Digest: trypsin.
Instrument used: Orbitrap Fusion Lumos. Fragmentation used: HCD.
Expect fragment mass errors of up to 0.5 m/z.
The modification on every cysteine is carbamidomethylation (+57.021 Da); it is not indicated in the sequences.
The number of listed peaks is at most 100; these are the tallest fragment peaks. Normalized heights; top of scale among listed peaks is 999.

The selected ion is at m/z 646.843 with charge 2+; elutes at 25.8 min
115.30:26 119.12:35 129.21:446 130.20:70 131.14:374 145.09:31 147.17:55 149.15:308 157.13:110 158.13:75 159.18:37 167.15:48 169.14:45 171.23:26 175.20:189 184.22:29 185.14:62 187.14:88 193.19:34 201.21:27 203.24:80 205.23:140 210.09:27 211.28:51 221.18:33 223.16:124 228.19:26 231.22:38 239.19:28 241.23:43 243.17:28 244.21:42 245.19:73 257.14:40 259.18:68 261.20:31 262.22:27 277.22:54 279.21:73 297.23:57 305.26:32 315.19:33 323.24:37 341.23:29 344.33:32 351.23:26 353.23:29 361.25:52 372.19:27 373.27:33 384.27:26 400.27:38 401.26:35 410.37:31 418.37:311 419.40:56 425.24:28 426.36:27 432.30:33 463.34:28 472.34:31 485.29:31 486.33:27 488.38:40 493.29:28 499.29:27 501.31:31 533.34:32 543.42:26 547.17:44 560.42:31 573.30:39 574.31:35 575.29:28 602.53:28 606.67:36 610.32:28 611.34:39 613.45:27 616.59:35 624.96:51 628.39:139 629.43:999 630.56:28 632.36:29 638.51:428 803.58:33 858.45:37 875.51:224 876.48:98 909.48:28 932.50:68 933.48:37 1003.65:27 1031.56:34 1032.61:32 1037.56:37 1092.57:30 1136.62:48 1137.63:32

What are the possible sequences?
RVQTFQDGVSR
Posterior probability: 99%

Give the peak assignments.
a(1) (129.21), y(1)-H2O (157.13), y(1) (175.20), a(2) (228.19), b(2)-NH3 (239.19), y(2)-H2O (244.21), y(2)-NH3 (245.19), y(3) (361.25), b(3) (384.27), y(4)-H2O (400.27), y(4) (418.37), y(4) M+1 (419.40), b(4) (485.29), y(5) (533.34), b(5) (632.36), b(7)-NH3 (858.45), b(7) (875.51), b(7) M+1 (876.48), y(8) (909.48), b(8) (932.50), b(8) M+1 (933.48), b(9) (1031.56), y(9) (1037.56), y(10) (1136.62), y(10) M+1 (1137.63)

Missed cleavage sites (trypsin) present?
1 (after R1).

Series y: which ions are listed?
y1, y3, y4, y5, y8, y9 and y10.

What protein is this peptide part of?
J domain-containing protein (Tb11.02.2460, Q385T3), residues 396 to 406.